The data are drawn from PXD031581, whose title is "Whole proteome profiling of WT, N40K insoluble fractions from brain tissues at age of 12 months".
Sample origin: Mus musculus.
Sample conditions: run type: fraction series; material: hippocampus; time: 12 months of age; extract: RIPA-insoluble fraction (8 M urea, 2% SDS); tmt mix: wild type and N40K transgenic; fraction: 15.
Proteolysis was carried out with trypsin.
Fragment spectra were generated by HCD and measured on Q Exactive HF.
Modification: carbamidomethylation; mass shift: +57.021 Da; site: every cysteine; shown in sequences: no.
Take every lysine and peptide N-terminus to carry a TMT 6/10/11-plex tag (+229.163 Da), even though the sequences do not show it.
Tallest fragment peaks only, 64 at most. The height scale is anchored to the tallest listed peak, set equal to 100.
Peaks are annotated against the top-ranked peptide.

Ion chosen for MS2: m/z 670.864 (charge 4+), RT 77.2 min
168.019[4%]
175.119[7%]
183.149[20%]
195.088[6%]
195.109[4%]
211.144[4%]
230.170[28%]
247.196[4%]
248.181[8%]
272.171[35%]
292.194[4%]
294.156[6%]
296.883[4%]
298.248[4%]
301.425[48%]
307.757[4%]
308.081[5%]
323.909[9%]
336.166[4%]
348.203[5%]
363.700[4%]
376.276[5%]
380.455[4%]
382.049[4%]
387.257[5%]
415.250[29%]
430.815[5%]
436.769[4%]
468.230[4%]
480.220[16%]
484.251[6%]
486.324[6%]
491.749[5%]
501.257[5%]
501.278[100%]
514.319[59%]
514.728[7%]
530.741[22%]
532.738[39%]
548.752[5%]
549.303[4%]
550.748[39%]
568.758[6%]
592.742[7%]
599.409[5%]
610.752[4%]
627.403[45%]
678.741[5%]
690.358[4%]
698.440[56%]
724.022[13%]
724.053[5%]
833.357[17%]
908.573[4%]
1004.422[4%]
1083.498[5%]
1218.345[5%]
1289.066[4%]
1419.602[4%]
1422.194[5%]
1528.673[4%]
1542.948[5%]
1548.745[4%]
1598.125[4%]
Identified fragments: y1 175.119, internal-PL-CO 183.149, internal-HG 195.088, internal-PL 211.144, intact tag 230.170, internal-HGV 294.156, internal-PIH 348.203, a2 387.257, b2 415.250, y4-NH3 484.251, a3 486.324, y4 501.278, b3 514.319, a4 599.409, b4 627.403, b5 698.440, y7 833.357, b7 908.573, y9 1083.498
Candidate: GQVLAPLPIHGVADHLGCDPQTR
Assignment confidence: 0.90
Monoisotopic mass: 2679.4118 Da | Intensity explained: 51% | Bonds covered: 9 of 22 | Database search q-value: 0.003 | Species: Mus musculus | Neutral mass: 2679.427 Da